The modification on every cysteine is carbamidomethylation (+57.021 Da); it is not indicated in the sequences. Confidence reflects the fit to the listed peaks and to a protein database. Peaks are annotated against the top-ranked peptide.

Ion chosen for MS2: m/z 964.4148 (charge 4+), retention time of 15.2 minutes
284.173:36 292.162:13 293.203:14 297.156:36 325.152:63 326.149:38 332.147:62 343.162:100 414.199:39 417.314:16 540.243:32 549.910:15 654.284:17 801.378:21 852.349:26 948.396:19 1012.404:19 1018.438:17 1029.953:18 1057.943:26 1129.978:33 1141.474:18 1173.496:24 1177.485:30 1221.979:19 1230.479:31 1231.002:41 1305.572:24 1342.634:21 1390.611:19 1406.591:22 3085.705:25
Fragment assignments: y2 at 284.173, y7 at 801.378, y8 at 948.396, y10 at 1177.485, y12 at 1406.591, y20++ at 1057.943, y22++ at 1129.978, y23++ at 1173.496, y24++ at 1230.479, b3 at 343.162, b4 at 414.199, y24-NH3++ at 1221.979, b3-H2O at 325.152, int(PNN) at 326.149, int(PNNVD) at 540.243, int(PNNVDN) at 654.284
Proposed peptides:
* ENVAPNNVDNSQINSGSGGTTGSTM[+15.9949]TQDNM[+15.9949]SSDEVHK (confidence 90%)
PTMs: oxidation on M25 and oxidation on M30; Formula: C149H240N48O68S2; Monoisotopic mass: 3853.6239 Da; Precursor error: +1.6 ppm; Order not shown by the fragments: E1-V3, P5-I13, G16-S17, G18-M25, T26-Q27, D28-N29, S31-V35, H36-K37

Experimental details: Digestion of the proteins employed trypsin. The spectra come from Orbitrap Exploris 240, and fragmentation was by HCD.